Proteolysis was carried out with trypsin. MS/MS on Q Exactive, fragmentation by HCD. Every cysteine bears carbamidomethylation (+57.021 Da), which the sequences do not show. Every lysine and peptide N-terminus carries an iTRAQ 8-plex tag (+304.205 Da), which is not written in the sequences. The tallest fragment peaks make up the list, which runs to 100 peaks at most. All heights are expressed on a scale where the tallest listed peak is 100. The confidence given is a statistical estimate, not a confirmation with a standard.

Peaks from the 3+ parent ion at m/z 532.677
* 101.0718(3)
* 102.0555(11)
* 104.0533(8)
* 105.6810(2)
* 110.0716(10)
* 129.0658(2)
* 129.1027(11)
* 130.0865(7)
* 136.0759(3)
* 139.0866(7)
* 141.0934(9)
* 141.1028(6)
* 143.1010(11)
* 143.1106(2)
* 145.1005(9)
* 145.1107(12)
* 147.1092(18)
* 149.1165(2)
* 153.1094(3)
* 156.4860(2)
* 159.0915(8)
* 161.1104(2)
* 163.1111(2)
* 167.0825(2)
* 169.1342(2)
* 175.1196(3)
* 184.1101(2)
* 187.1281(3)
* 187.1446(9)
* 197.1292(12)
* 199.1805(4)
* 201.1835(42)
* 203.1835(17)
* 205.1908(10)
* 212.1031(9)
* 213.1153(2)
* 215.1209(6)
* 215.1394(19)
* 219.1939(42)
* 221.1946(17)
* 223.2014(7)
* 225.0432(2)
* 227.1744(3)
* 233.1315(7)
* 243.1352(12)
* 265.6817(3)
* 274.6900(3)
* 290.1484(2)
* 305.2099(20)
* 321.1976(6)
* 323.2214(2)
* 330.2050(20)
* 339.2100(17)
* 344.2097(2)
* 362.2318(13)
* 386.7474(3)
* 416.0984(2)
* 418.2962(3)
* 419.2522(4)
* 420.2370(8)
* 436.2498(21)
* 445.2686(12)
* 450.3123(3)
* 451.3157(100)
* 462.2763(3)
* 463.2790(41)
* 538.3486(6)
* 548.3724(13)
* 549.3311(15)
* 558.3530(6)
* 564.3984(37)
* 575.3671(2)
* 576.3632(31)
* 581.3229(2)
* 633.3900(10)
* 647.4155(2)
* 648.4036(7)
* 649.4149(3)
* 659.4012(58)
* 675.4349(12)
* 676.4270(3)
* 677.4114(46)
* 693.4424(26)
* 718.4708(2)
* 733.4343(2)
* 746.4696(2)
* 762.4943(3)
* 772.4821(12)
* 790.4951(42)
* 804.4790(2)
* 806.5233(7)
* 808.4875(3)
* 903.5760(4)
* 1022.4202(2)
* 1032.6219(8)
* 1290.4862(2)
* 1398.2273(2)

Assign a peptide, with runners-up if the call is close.
1. GTITLLELK [high, 99%]

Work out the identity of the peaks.
Imm-E at 102.06, internal TI-CO at 187.14, internal TI-H2O at 197.13, internal LL-CO at 199.18, internal TI at 215.14, internal LL at 227.17, whole tag at 305.21, b1 at 362.23, b2-H2O at 445.27, y1 at 451.32, b2 at 463.28, a3 at 548.37, b3-H2O at 558.35, y2 at 564.40, b3 at 576.36, a4 at 649.41, b4-H2O at 659.40, y3-H2O at 675.43, b4 at 677.41, y3 at 693.44, a5 at 762.49, b5-H2O at 772.48, b5 at 790.50, y4 at 806.52, b6 at 903.58, b7 at 1032.62